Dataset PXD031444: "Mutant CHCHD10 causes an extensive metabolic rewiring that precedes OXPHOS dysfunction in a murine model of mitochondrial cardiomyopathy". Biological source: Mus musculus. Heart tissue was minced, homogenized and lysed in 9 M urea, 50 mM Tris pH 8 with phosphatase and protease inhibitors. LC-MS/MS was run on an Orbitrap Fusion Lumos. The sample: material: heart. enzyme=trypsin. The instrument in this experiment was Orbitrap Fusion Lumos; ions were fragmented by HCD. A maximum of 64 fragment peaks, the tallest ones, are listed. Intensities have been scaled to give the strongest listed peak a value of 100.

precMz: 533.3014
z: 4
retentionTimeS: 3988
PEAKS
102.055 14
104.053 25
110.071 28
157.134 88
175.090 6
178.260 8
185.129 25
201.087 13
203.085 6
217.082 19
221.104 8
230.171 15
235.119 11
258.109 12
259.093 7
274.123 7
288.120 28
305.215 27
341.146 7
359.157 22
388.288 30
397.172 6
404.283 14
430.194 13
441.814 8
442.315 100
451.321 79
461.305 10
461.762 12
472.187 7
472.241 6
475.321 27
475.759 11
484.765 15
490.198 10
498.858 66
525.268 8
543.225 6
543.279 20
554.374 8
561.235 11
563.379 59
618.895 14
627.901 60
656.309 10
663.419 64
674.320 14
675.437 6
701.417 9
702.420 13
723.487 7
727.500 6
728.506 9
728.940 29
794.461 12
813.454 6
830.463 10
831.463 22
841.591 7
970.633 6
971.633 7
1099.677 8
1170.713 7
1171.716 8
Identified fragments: 442.315 -> y2²⁺, 157.134 -> a2, 451.321 -> y1, 498.858 -> y3²⁺, 663.419 -> y6²⁺, 627.901 -> y5²⁺, 563.379 -> y4²⁺, 728.940 -> y7²⁺, 288.120 -> int TDA, 305.215 -> tag ion, 104.053 -> imm. M, 185.129 -> b2, 359.157 -> int TDAA, 543.279 -> b6, 217.082 -> int TD, 674.320 -> b7, 102.055 -> imm. E, 618.895 -> y5-H2O²⁺, 201.087 -> int AE, 794.461 -> y8²⁺, 258.109 -> int DAA, 656.309 -> b7-H2O, 525.268 -> b6-H2O, 554.374 -> y4-H2O²⁺, 274.123 -> int AAM, 259.093 -> int EE, 175.090 -> int AM-CO, 472.241 -> b5, 203.085 -> int AM, 675.437 -> int ELK(tmtpro)
Top hit: AITDAAMMAEELK(tmtpro)K(tmtpro) (99%)
Modifications: a TMTpro tag on K13 and a TMTpro tag on K14; Elemental formula: C80[13C]14H162N18[15N]4O28S2; Precursor error: +2.0 ppm; Backbone bonds with an ion: 10 of 13; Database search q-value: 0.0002